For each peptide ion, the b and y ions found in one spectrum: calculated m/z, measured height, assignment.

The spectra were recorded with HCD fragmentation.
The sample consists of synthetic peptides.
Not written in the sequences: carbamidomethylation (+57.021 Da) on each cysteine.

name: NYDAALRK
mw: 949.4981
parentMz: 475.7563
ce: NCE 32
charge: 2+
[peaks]
147.113   2 = y1
278.114   15 = b2
279.690   4 = y5²⁺
303.214   3 = y2
337.203   4 = y6²⁺
393.140   7 = b3
416.298   7 = y3
418.735   14 = y7²⁺
464.178   1 = b4
487.335   20 = y4
558.372   45 = y5
673.399   100 = y6
804.400   1 = b7
836.462   10 = y7

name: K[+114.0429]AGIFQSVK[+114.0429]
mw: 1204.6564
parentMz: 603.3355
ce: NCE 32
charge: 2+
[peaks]
261.156   100 = y1
314.182   12 = b2
360.224   22 = y2
371.204   7 = b3
380.211   1 = b6²⁺
423.727   1 = b7²⁺
447.256   17 = y3
484.288   18 = b4
575.315   5 = y4
631.356   11 = b5
722.383   7 = y5
759.415   9 = b6
835.467   3 = y6
846.447   9 = b7
892.489   5 = y7
945.515   9 = b8
963.526   3 = y8

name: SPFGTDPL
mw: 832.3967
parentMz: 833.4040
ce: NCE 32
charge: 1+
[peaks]
185.092   45 = b2
229.155   95 = y2
332.160   29 = b3
344.182   21 = y3
389.182   26 = b4
490.230   10 = b5
605.257   100 = b6

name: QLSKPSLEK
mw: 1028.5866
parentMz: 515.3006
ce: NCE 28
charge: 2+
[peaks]
147.113   41 = y1
242.150   23 = b2
276.155   10 = y2
329.182   4 = b3
351.213   3 = y6²⁺
389.239   4 = y3
394.729   6 = y7²⁺
442.248   5 = b8²⁺
451.271   7 = y8²⁺
476.271   5 = y4
573.324   86 = y5
701.419   12 = y6
754.446   2 = b7
788.451   100 = y7
883.488   11 = b8
901.535   11 = y8

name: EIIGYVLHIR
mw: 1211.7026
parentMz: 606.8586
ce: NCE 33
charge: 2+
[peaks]
175.119   8 = y1
243.134   35 = b2
288.203   6 = y2
319.211   2 = y5²⁺
356.218   2 = b3
400.742   6 = y6²⁺
413.239   3 = b4
425.262   18 = y3
429.253   12 = y7²⁺
485.795   15 = y8²⁺
538.346   27 = y4
542.337   2 = y9²⁺
576.303   1 = b5
637.414   33 = y5
800.478   21 = y6
857.499   100 = y7
970.583   60 = y8

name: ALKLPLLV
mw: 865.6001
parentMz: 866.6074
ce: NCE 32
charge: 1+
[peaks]
185.128   4 = b2
231.170   14 = y2
313.223   22 = b3
344.254   2 = y3
426.307   100 = b4
441.307   64 = y4
523.360   8 = b5
554.391   15 = y5
636.444   19 = b6
682.486   7 = y6
749.528   18 = b7